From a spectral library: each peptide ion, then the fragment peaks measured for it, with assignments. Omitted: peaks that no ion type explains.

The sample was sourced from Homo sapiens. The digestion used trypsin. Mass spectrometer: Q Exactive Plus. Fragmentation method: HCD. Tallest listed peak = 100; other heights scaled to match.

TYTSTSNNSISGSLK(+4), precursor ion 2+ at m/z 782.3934
• 151.1383 | 5 (y1)
• 161.0928 | 5 (internal TS-CO)
• 171.0767 | 6 (internal TS-H2O)
• 189.0873 | 5 (internal TS)
• 202.0842 | 2 (internal SN)
• 237.1236 | 100 (a2)
• 247.1072 | 2 (b2-H2O)
• 258.1438 | 4 (internal ISG)
• 264.2228 | 4 (y2)
• 265.1185 | 39 (b2)
• 303.1330 | 1 (internal TSN)
• 345.1786 | 1 (internal SISG)
• 348.1570 | 5 (b3-H2O)
• 351.2521 | 3 (y3)
• 366.1670 | 9 (b3)
• 390.1616 | 2 (internal STSN)
• 390.2624 | 3 (y4-H2O)
• 408.2740 | 7 (y4)
• 435.1887 | 4 (b4-H2O)
• 495.3078 | 23 (y5)
• 536.2376 | 2 (b5-H2O)
• 547.2949 | 2 (y11-H2O++)
• 608.3928 | 5 (y6)
• 695.4313 | 9 (y7)
• 809.4647 | 8 (y8)
• 923.5105 | 12 (y9)
• 993.5197 | 2 (y10-NH3)
• 1010.5468 | 25 (y10)
• 1093.5800 | 2 (y11-H2O)
• 1111.5905 | 18 (y11)
• 1180.6119 | 3 (y12-H2O)
• 1198.6227 | 25 (y12)
• 1281.6565 | 4 (y13-H2O)
• 1282.6627 | 5 (y13-H2O M+1)
• 1299.6713 | 35 (y13)
Reliability: 99%